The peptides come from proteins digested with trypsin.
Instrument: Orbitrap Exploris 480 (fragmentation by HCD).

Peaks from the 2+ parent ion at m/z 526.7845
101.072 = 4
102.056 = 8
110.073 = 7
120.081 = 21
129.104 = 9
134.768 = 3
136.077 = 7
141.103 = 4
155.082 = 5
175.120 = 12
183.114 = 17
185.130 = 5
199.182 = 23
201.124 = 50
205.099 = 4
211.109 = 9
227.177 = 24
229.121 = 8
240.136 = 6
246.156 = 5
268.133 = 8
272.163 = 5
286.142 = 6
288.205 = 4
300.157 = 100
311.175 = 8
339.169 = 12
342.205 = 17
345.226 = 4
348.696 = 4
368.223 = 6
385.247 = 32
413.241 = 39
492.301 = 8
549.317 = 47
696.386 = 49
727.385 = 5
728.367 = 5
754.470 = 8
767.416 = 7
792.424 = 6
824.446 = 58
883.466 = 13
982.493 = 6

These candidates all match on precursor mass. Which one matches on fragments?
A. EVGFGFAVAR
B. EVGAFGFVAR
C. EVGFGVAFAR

B
b and y ions matched in the spectrum: 7 for A, 11 for B and 6 for C.

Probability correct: 99%
Annotated peaks: {"102.056": "a1", "120.081": "imm(F)", "175.120": "y1", "201.124": "a2", "205.099": "internal FG", "211.109": "b2-H2O", "229.121": "b2", "246.156": "y2", "268.133": "b3-H2O", "286.142": "b3", "339.169": "b4-H2O", "345.226": "y3", "348.696": "y6(2+)", "492.301": "y4", "549.317": "y5", "696.386": "y6", "767.416": "y7", "824.446": "y8"}